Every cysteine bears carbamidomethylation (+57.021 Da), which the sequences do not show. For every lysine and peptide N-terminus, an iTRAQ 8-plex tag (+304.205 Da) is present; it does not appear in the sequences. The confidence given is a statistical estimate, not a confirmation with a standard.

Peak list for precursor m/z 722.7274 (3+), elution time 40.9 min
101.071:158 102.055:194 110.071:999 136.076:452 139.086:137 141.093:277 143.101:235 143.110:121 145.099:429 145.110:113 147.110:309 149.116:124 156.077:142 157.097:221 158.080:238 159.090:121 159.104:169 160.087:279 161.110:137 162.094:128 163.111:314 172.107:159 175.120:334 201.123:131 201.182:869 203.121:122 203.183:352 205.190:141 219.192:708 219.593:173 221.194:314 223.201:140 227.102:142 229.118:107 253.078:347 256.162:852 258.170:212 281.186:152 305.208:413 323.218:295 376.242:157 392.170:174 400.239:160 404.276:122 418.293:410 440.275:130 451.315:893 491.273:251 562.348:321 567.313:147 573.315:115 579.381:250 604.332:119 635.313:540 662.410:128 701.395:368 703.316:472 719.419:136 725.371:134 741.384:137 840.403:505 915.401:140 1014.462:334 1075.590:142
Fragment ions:
ion	m/z
y1 +K	451.315
y2 +Q	579.381
b1 +I	418.293
b4 +AET	719.419
b7 +VEQ	1075.590
y2-NH3	562.348
y3-CH4SO	662.410
prec-CH4SO+++	701.395
Q immonium	101.071
E immonium	102.055
H immonium	110.071
tag ion	305.208
Candidates: {"IAETVEQVEHM(+15.99)QK": "fairly high"}
Modifications: oxidation on M11 | Theoretical neutral mass: 2165.1612 Da | Error: -0.4 ppm | Backbone bonds with an ion: 5 of 12 | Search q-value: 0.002 | Observed mass: 2165.160 Da

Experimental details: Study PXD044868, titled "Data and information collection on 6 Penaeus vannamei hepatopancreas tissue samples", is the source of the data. The sample was sourced from Penaeus vannamei. Recorded for this sample: material: hepatopancreas; treatment: white spot syndrome virus infection; time: 12 h post infection. Protein cleavage by trypsin. Instrument used: Q Exactive HF.